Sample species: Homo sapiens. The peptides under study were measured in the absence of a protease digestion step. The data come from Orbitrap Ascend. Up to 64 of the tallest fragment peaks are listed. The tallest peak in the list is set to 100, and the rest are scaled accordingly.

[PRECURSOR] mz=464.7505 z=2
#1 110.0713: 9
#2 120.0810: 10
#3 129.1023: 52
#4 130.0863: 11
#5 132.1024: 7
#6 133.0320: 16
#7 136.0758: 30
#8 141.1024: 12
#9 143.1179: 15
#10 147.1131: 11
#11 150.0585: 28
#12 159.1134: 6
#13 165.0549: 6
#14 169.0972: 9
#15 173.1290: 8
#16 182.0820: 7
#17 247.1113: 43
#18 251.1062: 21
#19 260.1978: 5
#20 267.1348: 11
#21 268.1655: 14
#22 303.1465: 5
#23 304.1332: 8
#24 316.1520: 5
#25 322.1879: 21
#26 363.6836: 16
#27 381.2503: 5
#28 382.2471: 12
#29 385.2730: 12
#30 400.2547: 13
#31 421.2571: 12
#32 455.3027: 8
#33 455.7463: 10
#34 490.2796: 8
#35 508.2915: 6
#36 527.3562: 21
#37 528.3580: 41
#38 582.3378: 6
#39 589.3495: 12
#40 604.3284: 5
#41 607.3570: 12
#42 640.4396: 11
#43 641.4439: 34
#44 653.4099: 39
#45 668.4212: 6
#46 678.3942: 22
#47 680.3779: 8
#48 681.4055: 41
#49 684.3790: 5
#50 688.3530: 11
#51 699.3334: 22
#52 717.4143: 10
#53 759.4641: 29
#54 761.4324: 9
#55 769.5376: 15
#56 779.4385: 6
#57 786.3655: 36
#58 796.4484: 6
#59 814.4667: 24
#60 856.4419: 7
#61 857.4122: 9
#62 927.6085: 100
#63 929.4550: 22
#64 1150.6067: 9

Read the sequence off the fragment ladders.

The precursor m/z of 464.7505 at charge 2+ translates to a neutral mass of 927.486 Da.

Stepping through the b ions from the N-terminus, beginning from a proton (1.007):
b ion 322.1879: +321.1806 = unidentified residues
b ion 421.2571: +99.0692 = V
b ion 508.2915: +87.0344 = S
b ion 607.3570: +99.0655 = V
b ion 678.3942: +71.0372 = A
b ion 779.4385: +101.0443 = T
Gap from the last b ion to MH+ - H2O: 131.04 = M

These singly charged ions give only part of the sequence: <gap 321.1806>VSVATM.

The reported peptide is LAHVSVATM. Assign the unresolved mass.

- LAH: calculated 321.180, observed 321.1806
The peptide's calculated mass is 927.485 Da.

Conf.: 0.99
Ion assignments: 150.0585 [y1+], 678.3942 [b7+], 322.1879 [b3+], 251.1062 [y2+], 363.6836 [y7-H2O++], 607.3570 [b6+], 589.3495 [b6-H2O+], 421.2571 [b4+], 455.7463 [precursor-H2O++], 761.4324 [b8-H2O+], 110.0713 [immonium H], 304.1332 [y3-H2O+], 490.2796 [b5-H2O+], 508.2915 [b5+], 779.4385 [b8+]